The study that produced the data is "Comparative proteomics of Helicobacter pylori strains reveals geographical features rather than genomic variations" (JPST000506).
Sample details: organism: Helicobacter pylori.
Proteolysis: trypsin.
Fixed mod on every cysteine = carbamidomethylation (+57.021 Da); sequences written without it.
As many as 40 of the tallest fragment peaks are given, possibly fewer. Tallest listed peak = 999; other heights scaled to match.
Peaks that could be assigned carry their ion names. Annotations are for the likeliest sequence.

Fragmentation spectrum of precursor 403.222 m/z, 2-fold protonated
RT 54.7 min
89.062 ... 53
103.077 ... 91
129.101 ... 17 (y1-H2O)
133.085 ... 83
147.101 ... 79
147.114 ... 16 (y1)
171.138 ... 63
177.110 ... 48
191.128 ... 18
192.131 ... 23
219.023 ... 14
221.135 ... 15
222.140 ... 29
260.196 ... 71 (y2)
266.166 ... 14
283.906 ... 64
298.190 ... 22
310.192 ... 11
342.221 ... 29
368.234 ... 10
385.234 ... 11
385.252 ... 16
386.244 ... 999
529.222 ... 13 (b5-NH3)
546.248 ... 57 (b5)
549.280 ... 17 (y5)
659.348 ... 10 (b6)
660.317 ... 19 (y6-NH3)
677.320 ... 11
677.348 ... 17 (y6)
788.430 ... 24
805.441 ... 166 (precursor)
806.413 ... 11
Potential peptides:
* KQSSDLK | 45%
* KQSSDIK | 45%
The I/L forms fit the peaks equally well.